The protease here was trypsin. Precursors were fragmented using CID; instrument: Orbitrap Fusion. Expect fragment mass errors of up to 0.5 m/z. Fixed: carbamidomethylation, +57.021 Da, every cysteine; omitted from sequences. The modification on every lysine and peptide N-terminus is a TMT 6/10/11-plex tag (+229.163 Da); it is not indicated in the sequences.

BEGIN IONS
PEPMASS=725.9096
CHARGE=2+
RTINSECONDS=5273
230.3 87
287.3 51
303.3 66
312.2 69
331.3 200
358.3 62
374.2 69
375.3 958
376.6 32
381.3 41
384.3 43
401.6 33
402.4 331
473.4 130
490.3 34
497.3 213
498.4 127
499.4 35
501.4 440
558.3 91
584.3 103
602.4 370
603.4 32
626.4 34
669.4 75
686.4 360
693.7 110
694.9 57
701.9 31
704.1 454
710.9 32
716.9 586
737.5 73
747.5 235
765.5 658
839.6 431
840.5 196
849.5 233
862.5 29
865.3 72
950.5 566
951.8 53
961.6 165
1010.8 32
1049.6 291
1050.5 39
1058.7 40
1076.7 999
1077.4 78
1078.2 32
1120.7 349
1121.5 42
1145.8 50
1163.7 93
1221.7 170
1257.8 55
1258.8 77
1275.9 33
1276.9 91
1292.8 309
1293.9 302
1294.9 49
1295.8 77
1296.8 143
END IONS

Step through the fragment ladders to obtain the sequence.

In neutral form, the 2+ precursor at m/z 725.9096 has a mass of 1449.805 Da.

The y ladder begins at 19.018 (water plus a proton) and is read from the C-terminus:
y? 375.3: +356.3 = a gap of unknown composition
y? 490.3: +115.0 = D
y? 686.4: +196.1 = a mass that would fit P + V
y? 849.5: +163.1 = Y
y? 950.5: +101.0 = T
y? 1049.6: +99.1 = V
y? 1120.7: +71.1 = A
MH+ minus the last y ion: 330.1 = T with the terminal +229.16

b fragments, read from the N-terminus, starting with one proton (1.007):
b1 331.3: +330.3 = T with the terminal +229.16
b2 402.4: +71.1 = A
b3 501.4: +99.0 = V
b4 602.4: +101.0 = T
b5 765.5: +163.1 = Y
b6 862.5: +97.0 = P
b7 961.6: +99.1 = V
b8 1076.7: +115.1 = D
b9 1163.7: +87.0 = S
b10 1276.9: +113.2 = L/I
What is left from the last b ion to MH+ less water: 155.9 = R

Match = TAVTYPVDSLR, mass (calc.) = 1449.803 Da. The masses do not tell L from I, so that choice is not read from the ladders.

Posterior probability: 99%
Peak identities: a1 at 303.3; b1 at 331.3; y3-NH3 at 358.3; a2 at 374.2; y3 at 375.3; b2-H2O at 384.3; b2 at 402.4; a3 at 473.4; y4 at 490.3; b3 at 501.4; b4-H2O at 584.3; b4 at 602.4; b4 13C at 603.4; y6-NH3 at 669.4; y6 at 686.4; precursor-H2O++ at 716.9; a5 at 737.5; b5-H2O at 747.5; b5 at 765.5; y7 at 849.5; b6 at 862.5; y8 at 950.5; b7 at 961.6; y9 at 1049.6; y9 13C at 1050.5; b8-H2O at 1058.7; b8 at 1076.7; y10 at 1120.7; y10 13C at 1121.5; b9-H2O at 1145.8; b9 at 1163.7; b10-H2O at 1258.8; b10 at 1276.9